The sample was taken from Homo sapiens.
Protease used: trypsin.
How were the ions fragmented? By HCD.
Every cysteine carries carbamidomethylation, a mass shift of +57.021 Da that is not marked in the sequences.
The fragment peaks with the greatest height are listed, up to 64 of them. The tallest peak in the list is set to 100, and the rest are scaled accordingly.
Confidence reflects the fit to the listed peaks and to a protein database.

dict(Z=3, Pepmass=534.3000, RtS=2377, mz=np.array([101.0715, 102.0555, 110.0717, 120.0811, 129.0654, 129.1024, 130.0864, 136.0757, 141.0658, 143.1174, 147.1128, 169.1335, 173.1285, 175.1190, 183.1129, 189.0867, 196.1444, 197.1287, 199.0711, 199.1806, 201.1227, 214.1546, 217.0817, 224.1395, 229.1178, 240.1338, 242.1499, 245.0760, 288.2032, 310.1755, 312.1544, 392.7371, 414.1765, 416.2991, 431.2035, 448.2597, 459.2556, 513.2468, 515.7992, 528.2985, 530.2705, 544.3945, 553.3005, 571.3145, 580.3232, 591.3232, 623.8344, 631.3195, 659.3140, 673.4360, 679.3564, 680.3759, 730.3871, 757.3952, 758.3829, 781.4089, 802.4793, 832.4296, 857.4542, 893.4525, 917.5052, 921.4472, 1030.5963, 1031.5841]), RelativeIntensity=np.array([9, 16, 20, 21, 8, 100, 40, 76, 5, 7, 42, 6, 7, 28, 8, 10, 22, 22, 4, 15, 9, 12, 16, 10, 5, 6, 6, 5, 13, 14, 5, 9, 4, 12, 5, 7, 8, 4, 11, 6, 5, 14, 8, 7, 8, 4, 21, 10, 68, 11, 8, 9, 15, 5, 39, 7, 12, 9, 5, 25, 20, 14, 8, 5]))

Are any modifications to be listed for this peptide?
None to report.

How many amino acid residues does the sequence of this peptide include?
It contains 13 residues.

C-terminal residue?
That is arginine (R).

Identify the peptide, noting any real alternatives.
QLLSELDEEKKIR
Estimated confidence: almost certain

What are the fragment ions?
175.1190 [y1 +R], 288.2032 [y2 +I], 416.2991 [y3 +K], 544.3945 [y4 +K], 673.4360 [y5 +E], 802.4793 [y6 +E], 917.5052 [y7 +D], 459.2556 [y7 2+], 1030.5963 [y8 +L], 515.7992 [y8 2+], 580.3232 [y9 2+ +E], 623.8344 [y10 2+ +S], 680.3759 [y11 2+ +L], 242.1499 [b2 +QL], 571.3145 [b5 +LSE], 392.7371 [y6-H2O 2+], 224.1395 [b2-H2O], 553.3005 [b5-H2O], 781.4089 [b7-H2O], 101.0715 [a1], 214.1546 [a2], 528.2985 [p-H2O 3+], 102.0555 [imm. E]

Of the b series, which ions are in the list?
b2 and b5.

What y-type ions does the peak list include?
y1, y2, y3, y4, y5, y6, y7, y8, y9, y10 and y11.

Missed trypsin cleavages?
2; cleavage was missed after K10 and K11.

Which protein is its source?
SH3 domain-containing kinase-binding protein 1 (SH3KBP1, Q96B97), residues 636 to 648.